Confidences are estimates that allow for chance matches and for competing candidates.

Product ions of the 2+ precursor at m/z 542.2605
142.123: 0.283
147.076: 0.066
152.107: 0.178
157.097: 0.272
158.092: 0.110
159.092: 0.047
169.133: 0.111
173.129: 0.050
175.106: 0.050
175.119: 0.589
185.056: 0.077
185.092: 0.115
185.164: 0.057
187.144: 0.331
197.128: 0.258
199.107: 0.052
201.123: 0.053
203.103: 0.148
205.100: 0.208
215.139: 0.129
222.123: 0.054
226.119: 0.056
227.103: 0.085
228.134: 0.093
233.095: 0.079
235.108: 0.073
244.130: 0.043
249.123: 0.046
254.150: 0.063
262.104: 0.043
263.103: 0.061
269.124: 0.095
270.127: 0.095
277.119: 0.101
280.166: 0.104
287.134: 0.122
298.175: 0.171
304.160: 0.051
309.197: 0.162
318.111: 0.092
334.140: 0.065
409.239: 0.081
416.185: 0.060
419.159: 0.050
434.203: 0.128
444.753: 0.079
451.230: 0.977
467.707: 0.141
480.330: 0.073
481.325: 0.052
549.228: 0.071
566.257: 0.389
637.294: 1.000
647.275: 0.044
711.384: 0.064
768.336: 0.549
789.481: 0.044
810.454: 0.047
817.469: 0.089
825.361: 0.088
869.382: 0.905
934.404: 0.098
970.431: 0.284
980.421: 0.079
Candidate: LTTMADFER (confidence 99%)
Elemental formula: C46H74N12O16S
Calculated monoisotopic mass: 1082.5066 Da
Precursor error: -0.2 ppm
Backbone bonds with an ion: 8 of 8
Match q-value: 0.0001
Residues whose order the peaks leave open: none
Annotated peaks:
ion	m/z
y1-NH3	158.092
int TT-CO	175.106
y1	175.119
int TT-H2O	185.092
a2	187.144
b2-H2O	197.128
int TT	203.103
int TM-CO	205.100
b2	215.139
int TM	233.095
int DF-CO	235.108
int FE-CO	249.123
int DF	263.103
int FE	277.119
y2-NH3	287.134
b3-H2O	298.175
y2	304.160
int MAD	318.111
int ADF	334.140
int TMAD	419.159
y3-NH3	434.203
y3	451.230
y4-NH3	549.228
y4	566.257
y5	637.294
y6	768.336
y7	869.382
y8	970.431

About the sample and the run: The sample analysed here came from Madurella mycetomatis. Proteolysis was carried out with trypsin. Acquisition details: instrument Q Exactive, fragmentation HCD.